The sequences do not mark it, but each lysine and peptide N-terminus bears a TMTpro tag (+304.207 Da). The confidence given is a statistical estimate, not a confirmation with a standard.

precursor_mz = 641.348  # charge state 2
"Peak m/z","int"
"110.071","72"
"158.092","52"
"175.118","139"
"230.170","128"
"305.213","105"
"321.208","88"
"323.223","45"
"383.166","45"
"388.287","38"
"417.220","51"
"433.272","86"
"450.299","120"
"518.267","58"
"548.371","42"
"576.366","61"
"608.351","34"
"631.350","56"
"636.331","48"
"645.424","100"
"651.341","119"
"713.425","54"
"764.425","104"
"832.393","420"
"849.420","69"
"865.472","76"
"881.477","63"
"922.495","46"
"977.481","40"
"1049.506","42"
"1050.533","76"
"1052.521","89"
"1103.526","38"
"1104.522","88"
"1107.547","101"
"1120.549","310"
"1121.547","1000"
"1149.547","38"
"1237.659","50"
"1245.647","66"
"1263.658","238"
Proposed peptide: QW(+31.99)LTGQGR [0.90]
Modifications: dioxidation on W2 | Calculated mass: 1280.6798 Da | Cleavages seen: 6 of 7 | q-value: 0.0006 | Neutral mass: 1280.681 Da
Marked peaks: 175.118 = y_1 | 417.220 = y_4 | 518.267 = y_5 | 631.350 = y_6 | 849.420 = y_7 | 433.272 = b_1 | 651.341 = b_2 | 764.425 = b_3 | 865.472 = b_4 | 922.495 = b_5 | 158.092 = y_1-NH3 | 832.393 = y_7-NH3 | 305.213 = tag ion

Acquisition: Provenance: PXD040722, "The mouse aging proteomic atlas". The sample analysed here came from Mus musculus. Experimental condition: strain: C57BL/6J; genotype: wild type; mixed in run: ages 6, 15, 24 and 30 months. Proteins were subjected to digestion with trypsin. Measurements were performed with Orbitrap Fusion Lumos as the instrument.